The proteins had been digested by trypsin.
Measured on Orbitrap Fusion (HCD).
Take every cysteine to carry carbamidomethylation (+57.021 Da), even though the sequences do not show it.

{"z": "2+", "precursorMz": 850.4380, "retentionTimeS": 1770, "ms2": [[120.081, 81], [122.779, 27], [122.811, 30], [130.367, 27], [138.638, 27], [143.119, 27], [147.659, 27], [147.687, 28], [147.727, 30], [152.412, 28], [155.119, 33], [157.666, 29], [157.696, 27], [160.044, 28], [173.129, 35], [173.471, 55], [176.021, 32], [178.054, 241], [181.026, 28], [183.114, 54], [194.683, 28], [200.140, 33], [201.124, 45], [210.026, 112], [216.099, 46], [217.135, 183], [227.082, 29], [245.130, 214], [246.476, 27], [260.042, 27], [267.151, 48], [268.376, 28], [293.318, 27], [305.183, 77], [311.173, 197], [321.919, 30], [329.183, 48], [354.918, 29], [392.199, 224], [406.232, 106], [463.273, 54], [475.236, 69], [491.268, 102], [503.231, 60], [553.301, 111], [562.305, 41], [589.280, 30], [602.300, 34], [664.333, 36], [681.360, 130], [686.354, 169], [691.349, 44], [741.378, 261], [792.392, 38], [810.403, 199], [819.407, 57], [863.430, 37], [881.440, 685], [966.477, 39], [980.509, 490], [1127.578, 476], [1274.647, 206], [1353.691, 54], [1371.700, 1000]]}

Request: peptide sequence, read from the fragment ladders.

Neutral mass 1698.861 Da (precursor m/z 850.4380, 2+).

y series, reading in from the C-terminus, initial value water plus a proton (19.018):
y 305.183: +286.165 = an open gap
y 406.232: +101.049 = T
y 553.301: +147.069 = F
y 681.360: +128.059 = Q
y 810.403: +129.043 = E
y 881.440: +71.037 = A
y 980.509: +99.069 = V
y 1127.578: +147.069 = F
y 1274.647: +147.069 = F
y 1371.700: +97.053 = P
Delta (MH+ - last y): 328.17 = an open gap

b ions in order from the N-terminus, measured from a proton (1.007):
b2 201.124: +200.117 = a gap consistent with L/I + S, or T + V
b3 329.183: +128.059 = Q

Result: [200.117]QPFFVAEQFT[286.165], incomplete where a mass is shown.

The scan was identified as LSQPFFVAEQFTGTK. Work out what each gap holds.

Gap 200.117 -> LS (200.116)
Gap 286.165 -> GTK (286.164)
The whole peptide comes to 1698.862 Da, against 1698.861 measured.

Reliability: 99%
Explained peaks: 305.183 is y3 | 406.232 is y4 | 553.301 is y5 | 681.360 is y6 | 810.403 is y7 | 881.440 is y8 | 980.509 is y9 | 1127.578 is y10 | 1274.647 is y11 | 1371.700 is y12 | 686.354 is y12²⁺ | 201.124 is b2 | 329.183 is b3 | 664.333 is y6-NH3 | 792.392 is y7-H2O | 863.430 is y8-H2O | 1353.691 is y12-H2O | 741.378 is y13-H2O²⁺ | 183.114 is b2-H2O | 311.173 is b3-H2O | 173.129 is a2 | 216.099 is internal SQ | 217.135 is internal PF-CO | 245.130 is internal PF | 392.199 is internal PFF | 491.268 is internal PFFV | 562.305 is internal PFFVA | 691.349 is internal PFFVAE | 120.081 is imm. F